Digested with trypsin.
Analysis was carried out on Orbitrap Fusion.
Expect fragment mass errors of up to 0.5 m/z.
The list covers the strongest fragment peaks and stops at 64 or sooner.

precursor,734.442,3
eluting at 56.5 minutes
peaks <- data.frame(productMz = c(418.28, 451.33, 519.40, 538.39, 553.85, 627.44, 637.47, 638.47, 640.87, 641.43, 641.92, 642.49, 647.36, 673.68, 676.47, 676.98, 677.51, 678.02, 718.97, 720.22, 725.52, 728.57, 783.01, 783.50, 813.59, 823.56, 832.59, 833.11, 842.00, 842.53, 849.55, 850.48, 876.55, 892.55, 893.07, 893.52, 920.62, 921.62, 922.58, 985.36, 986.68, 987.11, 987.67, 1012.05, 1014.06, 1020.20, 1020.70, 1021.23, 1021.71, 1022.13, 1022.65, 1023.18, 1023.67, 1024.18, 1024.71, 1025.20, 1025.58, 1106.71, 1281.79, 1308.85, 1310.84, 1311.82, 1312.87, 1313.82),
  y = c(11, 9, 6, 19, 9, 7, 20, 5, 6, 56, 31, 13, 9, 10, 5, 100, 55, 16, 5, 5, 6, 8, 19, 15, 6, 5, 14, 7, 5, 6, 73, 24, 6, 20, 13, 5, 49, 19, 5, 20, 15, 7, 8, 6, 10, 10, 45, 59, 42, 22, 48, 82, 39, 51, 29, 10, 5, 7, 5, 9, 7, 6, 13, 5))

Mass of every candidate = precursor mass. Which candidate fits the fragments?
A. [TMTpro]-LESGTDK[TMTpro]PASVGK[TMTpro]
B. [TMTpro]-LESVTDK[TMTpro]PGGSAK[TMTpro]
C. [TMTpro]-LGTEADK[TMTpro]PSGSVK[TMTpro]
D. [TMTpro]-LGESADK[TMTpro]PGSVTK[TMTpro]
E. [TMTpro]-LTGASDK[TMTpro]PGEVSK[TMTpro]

E fits best. b and y ion matches: 4 for A, 3 for B, 7 for C, 4 for D and 17 for E.

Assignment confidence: secure, 99%
Fragment assignments: 418.28 b1 | 451.33 y1 | 519.40 b2 | 538.39 y2 | 637.47 y3 | 638.47 y3 iso1 | 641.43 b7^2 | 647.36 b4 | 676.98 y7^2 | 725.52 y8-H2O^2 | 728.57 parent-H2O^3 | 783.01 b10^2 | 813.59 y10^2 | 823.56 y5 | 832.59 b11^2 | 842.00 y11^2 | 849.55 b6 | 850.48 b6 iso1 | 892.55 y12^2 | 920.62 y6 | 921.62 y6 iso1 | 1281.79 b7